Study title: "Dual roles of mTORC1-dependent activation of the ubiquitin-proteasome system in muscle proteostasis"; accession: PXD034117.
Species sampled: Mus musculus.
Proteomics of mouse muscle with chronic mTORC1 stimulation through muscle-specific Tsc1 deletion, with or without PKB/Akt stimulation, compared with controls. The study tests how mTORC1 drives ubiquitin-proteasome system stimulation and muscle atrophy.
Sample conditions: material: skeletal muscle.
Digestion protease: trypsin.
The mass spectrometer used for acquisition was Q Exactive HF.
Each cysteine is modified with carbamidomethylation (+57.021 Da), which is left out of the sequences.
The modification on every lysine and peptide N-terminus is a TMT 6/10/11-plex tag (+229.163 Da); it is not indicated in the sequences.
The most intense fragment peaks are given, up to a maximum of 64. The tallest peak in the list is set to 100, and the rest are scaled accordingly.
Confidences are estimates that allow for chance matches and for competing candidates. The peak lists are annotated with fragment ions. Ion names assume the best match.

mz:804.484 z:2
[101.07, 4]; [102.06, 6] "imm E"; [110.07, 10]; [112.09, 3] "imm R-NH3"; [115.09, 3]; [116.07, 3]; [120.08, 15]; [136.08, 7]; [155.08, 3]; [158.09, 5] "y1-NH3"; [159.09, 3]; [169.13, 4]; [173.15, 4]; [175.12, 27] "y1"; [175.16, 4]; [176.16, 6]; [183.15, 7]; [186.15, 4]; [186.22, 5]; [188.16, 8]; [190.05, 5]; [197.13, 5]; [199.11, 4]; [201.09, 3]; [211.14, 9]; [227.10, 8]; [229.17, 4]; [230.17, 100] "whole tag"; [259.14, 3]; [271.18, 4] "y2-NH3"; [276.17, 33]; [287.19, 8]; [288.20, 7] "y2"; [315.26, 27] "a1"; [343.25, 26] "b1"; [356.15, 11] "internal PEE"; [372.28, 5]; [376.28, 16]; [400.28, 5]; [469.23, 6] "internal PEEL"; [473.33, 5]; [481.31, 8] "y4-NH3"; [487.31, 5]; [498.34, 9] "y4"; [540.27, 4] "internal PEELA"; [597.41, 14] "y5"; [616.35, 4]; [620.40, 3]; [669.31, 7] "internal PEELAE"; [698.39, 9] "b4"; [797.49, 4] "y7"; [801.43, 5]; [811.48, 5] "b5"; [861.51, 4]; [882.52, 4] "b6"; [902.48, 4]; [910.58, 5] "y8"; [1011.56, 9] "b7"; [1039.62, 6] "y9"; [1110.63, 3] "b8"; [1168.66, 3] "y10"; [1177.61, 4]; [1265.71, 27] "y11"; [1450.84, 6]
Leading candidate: LPEELAEVPLIR 0.99
Molecular formula: C71[13C]4H127N16[15N]O21; Explained intensity: 59%; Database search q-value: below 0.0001; Source protein: DISP complex protein LRCH3 (Lrch3, Q8BVU0); Location: 211-222; Organism: Mus musculus; Observed mass: 1606.953 Da